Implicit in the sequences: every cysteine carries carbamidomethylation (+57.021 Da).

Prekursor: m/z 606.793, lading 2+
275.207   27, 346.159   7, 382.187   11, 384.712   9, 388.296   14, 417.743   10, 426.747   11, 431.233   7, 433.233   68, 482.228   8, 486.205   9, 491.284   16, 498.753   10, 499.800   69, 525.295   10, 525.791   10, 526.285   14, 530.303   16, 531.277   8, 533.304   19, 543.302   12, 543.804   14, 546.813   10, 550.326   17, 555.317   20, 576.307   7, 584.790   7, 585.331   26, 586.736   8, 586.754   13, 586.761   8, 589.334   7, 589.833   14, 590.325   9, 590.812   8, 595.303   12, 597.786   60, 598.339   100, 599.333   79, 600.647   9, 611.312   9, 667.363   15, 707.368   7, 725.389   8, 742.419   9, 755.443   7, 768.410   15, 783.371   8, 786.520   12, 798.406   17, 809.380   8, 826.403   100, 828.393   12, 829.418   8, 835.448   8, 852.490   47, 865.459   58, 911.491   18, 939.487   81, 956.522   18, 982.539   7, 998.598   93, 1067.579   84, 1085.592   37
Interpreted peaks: 431.233 = y4; 530.303 = y5; 667.363 = y6; 768.410 = y7; 384.712 = y7 2+; 865.459 = y8; 433.233 = y8 2+; 498.753 = y9 2+; 597.786 = p-H2O 2+
Suggested sequence: ESMPTHVNAAR
Posterior probability: 0.99
Molecular formula: C49H81N17O17S
Matched intensity: 17%
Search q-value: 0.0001
Neutral mass: 1211.571 Da
Likely co-fragmented peptide: NTPDRLEIKK [z=2] - 275.207 = y2; 786.520 = y6; 826.403 = b7; 939.487 = b8; 998.598 = y8; 1067.579 = b9

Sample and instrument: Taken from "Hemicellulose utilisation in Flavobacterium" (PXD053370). organism=Flavobacterium sp. F52. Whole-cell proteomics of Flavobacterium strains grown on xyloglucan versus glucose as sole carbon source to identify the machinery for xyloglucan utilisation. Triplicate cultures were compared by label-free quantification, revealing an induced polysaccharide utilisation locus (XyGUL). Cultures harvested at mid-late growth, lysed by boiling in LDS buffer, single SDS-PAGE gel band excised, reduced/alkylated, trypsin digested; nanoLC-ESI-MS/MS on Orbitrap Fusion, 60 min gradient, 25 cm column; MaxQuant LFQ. Experimental condition: material: whole cells; medium: minimal A medium with glucose. Proteolysis: trypsin. Instrument for these spectra: Orbitrap Fusion.